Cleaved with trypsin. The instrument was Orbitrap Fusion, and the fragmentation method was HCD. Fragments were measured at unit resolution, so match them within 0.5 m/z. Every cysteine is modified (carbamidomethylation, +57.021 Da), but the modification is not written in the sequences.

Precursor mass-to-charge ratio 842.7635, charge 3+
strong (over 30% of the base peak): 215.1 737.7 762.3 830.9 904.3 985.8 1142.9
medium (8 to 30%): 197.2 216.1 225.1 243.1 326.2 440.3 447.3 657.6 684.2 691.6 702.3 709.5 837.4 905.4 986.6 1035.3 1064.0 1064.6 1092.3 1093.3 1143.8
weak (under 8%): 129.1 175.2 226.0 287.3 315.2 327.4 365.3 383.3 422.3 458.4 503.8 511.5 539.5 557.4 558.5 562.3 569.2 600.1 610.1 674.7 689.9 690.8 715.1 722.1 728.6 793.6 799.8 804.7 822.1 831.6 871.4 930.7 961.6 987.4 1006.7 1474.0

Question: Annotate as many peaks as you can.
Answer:
  175.2 y1
  215.1 a2
  225.1 b2-H2O
  243.1 b2
  326.2 b3-H2O
  383.3 b4-H2O
  440.3 b5-H2O
  447.3 y4
  458.4 b5
  503.8 y9^2
  557.4 b6
  562.3 y5
  657.6 y17^3
  691.6 y6
  702.3 b7-H2O
  709.5 y19^3
  737.7 y13^2
  762.3 y21^3
  799.8 y22^3
  830.9 y15^2
  904.3 y16^2
  985.8 y17^2
  1006.7 y9
  1035.3 y18^2
  1064.0 y19^2
  1092.3 y20^2
  1142.9 y21^2
  1474.0 y13

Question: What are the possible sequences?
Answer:
* ELTGGVYFGEPKEITTLEDGSKR (near certain)

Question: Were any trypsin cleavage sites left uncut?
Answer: The missed-cleavage count is 2, with no cut after K12 and K22.

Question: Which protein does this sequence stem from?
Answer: 3-isopropylmalate dehydrogenase (leuB, A0AAX3WA53), residues 136 to 158.

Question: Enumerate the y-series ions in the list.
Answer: y1, y4, y5, y6, y9, y13, y15, y16, y17, y18, y19, y20, y21 and y22.

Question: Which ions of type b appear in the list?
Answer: b2, b5 and b6.